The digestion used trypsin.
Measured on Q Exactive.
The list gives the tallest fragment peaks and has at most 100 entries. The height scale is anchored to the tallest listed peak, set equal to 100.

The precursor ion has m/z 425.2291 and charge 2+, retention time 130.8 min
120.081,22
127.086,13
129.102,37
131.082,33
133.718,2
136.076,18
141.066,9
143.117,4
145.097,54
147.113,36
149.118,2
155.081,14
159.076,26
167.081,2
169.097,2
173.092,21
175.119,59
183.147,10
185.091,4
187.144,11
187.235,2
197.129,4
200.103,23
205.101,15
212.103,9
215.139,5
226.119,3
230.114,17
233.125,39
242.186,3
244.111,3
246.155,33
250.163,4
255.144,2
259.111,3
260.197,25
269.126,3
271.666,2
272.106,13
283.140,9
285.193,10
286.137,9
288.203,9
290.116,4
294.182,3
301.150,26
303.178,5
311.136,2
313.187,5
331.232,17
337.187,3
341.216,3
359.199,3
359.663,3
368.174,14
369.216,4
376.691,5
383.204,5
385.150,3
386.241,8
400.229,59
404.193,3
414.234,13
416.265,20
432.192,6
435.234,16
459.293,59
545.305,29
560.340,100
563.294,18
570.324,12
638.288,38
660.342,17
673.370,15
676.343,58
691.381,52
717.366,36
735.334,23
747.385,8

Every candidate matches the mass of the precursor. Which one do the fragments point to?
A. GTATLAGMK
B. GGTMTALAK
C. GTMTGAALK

GTMTGAALK, listed as C.

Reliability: almost certain
Annotation:
y1-H2O: 129.102
a2: 131.082
b2-H2O: 141.066
y1: 147.113
b2: 159.076
int GAA: 200.103
int TGA-H2O: 212.103
int TGA: 230.114
y2-H2O: 242.186
y2: 260.197
y6-H2O²⁺: 271.666
b3-H2O: 272.106
b3: 290.116
int TGAA: 301.150
int GAAL: 313.187
y3: 331.232
y7-H2O²⁺: 337.187
y5: 459.293
y6: 560.340
y7-H2O: 673.370
y7: 691.381